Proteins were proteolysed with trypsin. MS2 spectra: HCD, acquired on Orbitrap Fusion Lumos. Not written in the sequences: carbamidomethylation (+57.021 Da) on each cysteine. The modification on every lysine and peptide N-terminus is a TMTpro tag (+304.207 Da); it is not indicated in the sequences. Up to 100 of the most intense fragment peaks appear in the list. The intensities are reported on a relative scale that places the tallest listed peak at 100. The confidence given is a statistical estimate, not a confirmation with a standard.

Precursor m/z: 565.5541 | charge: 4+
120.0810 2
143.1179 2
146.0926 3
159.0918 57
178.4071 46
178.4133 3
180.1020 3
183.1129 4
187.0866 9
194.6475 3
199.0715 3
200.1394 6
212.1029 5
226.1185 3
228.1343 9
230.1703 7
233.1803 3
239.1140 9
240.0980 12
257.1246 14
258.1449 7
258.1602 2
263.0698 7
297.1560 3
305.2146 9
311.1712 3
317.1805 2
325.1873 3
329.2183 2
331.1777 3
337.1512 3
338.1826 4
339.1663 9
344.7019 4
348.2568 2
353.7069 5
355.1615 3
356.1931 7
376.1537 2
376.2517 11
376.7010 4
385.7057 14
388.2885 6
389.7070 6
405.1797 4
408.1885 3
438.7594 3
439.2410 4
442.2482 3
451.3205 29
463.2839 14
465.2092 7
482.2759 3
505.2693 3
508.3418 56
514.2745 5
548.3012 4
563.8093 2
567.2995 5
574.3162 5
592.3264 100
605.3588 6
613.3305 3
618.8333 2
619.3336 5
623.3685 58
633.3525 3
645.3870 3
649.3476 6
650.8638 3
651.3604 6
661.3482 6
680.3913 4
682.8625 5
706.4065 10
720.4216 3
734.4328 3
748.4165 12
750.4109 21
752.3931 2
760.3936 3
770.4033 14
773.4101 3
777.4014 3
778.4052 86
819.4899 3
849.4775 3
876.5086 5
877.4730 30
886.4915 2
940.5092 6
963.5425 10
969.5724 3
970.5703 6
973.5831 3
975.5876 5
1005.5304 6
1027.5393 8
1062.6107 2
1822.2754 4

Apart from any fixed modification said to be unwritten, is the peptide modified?
Modified: yes (oxidation on M12).

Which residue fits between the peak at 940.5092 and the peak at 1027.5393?
A residue mass of 87.0320, that of serine (S), matches the observed gap of 87.0301.

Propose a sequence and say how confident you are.
ASEWVQQVSGLM[+15.9949]DGK (99%)

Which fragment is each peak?
| m/z | ion |
|---|---|
| 592.33 | b3 |
| 778.41 | b4 |
| 623.37 | y3 |
| 159.09 | imm W |
| 508.34 | y2 |
| 877.47 | b5 |
| 451.32 | y1 |
| 750.41 | a4 |
| 770.40 | y4 |
| 257.12 | QQ internal |
| 463.28 | b2 |
| 385.71 | y4²⁺ |
| 376.25 | b1 |
| 706.41 | y4-CH4SO |
| 963.54 | y7-CH4SO |
| 305.21 | tag ion |
| 228.13 | VQ internal |
| 1027.54 | y7 |
| 263.07 | M[+15.9949]D internal |
| 258.14 | SGL internal |
| 356.19 | VQQ internal |
| 1005.53 | b6 |
| 200.14 | VQ-CO internal |
| 605.36 | y3-H2O |
| 940.51 | y6 |
| 574.32 | b3-H2O |
| 682.86 | y10-H2O²⁺ |
| 353.71 | y4-CH4SO²⁺ |
| 876.51 | y6-CH4SO |
| 514.27 | y7²⁺ |
| 405.18 | SGLM[+15.9949] internal |
| 376.70 | y4-H2O²⁺ |
| 482.28 | y7-CH4SO²⁺ |
| 505.27 | y7-H2O²⁺ |
| 442.25 | y5²⁺ |
| 760.39 | b4-H2O |
| 849.48 | a5 |
| 819.49 | y5-CH4SO |
| 348.26 | a1 |
| 1062.61 | y8-CH4SO |
| 563.81 | y8²⁺ |
| 376.15 | LM[+15.9949]D internal |
| 752.39 | y4-H2O |
| 618.83 | y9-H2O²⁺ |

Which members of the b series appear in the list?
b1, b2, b3, b4, b5 and b6.

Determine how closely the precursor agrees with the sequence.
Against the calculated m/z of 565.5538, the error is +0.5 ppm.

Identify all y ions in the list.
y1, y2, y3, y4, y5, y6, y7 and y8.

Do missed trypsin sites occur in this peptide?
No missed cleavages.